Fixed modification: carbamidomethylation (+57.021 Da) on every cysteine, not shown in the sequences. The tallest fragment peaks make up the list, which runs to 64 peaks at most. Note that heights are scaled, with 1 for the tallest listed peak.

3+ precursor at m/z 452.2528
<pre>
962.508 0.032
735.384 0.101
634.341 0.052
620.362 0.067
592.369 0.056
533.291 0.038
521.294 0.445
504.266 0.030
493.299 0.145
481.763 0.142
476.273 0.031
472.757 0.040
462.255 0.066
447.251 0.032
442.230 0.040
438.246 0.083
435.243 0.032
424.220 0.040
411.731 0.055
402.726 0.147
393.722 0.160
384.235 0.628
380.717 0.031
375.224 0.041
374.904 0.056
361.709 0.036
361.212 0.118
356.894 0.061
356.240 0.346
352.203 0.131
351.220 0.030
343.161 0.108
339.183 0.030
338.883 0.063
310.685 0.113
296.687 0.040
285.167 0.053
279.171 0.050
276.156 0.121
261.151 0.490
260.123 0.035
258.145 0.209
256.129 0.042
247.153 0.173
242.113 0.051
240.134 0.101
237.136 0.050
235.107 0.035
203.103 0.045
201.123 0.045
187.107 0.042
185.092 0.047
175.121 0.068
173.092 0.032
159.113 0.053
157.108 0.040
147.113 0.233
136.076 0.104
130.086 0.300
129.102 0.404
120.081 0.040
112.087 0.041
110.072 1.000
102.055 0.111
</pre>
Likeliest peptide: RAGVHVTTASVEK [firm, 99%]
Modified residues: none | Formula: C57H99N19O19 | Calculated mass: 1353.7365 Da | Mass error: +0.1 ppm | Share of listed intensity explained: 81% | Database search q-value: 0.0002 | Measured neutral mass: 1353.737 Da | Stretches of unproven order: R1-G3
Fragment matches: 102.055 [E immonium], 110.072 [H immonium], 112.087 [R-NH3 immonium], 129.102 [y1-H2O], 130.086 [y1-NH3], 147.113 [y1], 159.113 [int(SV-CO)], 173.092 [int(TA)], 185.092 [int(TT-H2O)], 187.107 [int(SV)], 201.123 [int(VT)], 203.103 [int(TT)], 237.136 [int(VH)], 242.113 [int(TAS-H2O)], 258.145 [y2-H2O], 260.123 [int(TAS)], 261.151 [b5++], 276.156 [y2], 285.167 [b3], 310.685 [b6++], 352.203 [b7-H2O++], 356.240 [a4], 361.212 [b7++], 375.224 [y3], 384.235 [b4], 402.726 [b8-H2O++], 411.731 [b8++], 438.246 [b9-H2O++], 447.251 [b9++], 462.255 [y4], 481.763 [b10-H2O++], 493.299 [a5], 504.266 [b5-NH3], 521.294 [b5], 533.291 [y5], 592.369 [a6], 620.362 [b6], 634.341 [y6], 735.384 [y7], 962.508 [b10-H2O]

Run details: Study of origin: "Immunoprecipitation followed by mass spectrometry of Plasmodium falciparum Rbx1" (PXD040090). Organism: Plasmodium falciparum 3D7. Interaction partners of the Plasmodium falciparum RING-box protein Rbx1 were identified by Myc-Trap immunoprecipitation from parasites episomally expressing myc-tagged PfRbx1. Wild type D10 parasites processed the same way served as the control, with three experiments each. Recorded for this sample: genotype: episomal PfRbx1-myc expression; treatment: Myc-Trap immunoprecipitation; extract: anti-Myc immunoprecipitate eluate. The digestion used trypsin. Peptides were fragmented with HCD and the spectra were recorded on Q Exactive HF.